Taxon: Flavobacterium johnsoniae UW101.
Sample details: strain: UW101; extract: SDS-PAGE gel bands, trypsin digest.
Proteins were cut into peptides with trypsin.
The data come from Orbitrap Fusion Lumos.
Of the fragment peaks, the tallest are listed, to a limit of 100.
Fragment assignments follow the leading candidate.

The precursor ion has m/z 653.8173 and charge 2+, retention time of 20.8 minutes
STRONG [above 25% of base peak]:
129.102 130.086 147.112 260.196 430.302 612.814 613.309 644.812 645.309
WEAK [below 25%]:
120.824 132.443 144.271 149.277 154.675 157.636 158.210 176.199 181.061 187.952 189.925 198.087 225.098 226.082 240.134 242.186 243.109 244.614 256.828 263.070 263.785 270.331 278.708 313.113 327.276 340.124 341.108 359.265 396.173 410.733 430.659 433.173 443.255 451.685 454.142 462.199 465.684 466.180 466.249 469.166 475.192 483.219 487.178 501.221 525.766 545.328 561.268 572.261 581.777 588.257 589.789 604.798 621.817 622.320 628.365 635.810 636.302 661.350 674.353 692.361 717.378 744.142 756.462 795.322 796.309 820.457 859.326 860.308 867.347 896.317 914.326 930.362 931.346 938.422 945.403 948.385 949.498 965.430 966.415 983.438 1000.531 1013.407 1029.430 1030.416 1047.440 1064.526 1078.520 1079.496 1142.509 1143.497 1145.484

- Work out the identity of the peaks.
  147.112 (y_1 +K); 260.196 (y_2 +L); 359.265 (y_3 +V); 430.302 (y_4 +A); 545.328 (y_5 +D); 692.361 (y_6 +M[Oxidation]); 820.457 (y_7 +K); 410.733 (y_7(2+)); 949.498 (y_8 +E); 1064.526 (y_9 +D); 589.789 (y_10(2+) +N); 243.109 (b_2 +QN); 487.178 (b_4 +DE); 1047.440 (b_9); 129.102 (y_1-H2O); 130.086 (y_1-NH3); 242.186 (y_2-H2O); 628.365 (y_6-CH4SO); 674.353 (y_6-H2O); 756.462 (y_7-CH4SO); 466.249 (y_8-H2O(2+)); 1000.531 (y_9-CH4SO); 225.098 (b_2-H2O); 226.082 (b_2-NH3); 340.124 (b_3-H2O); 341.108 (b_3-NH3); 469.166 (b_4-H2O); 859.326 (b_7-H2O); 860.308 (b_7-NH3); 430.659 (b_7-NH3(2+)); 930.362 (b_8-H2O); 931.346 (b_8-NH3); 465.684 (b_8-H2O(2+)); 466.180 (b_8-NH3(2+)); 983.438 (b_9-CH4SO); 1029.430 (b_9-H2O); 1030.416 (b_9-NH3); 1142.509 (b_10-H2O); 1143.497 (b_10-NH3); 621.817 (p-CH4SO(2+)); 644.812 (p-H2O(2+)); 645.309 (p-NH3(2+)); 263.070 (internal M[Oxidation]D); 433.173 (internal M[Oxidation]DAV); 462.199 (internal KM[Oxidation]DA)

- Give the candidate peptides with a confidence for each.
  QNDEKM[Oxidation]DAVLK
Probability: 99%

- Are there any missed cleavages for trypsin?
  The sequence shows 1: after K5.

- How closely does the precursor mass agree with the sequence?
  Calculated m/z: 653.8190; error: -2.6 ppm.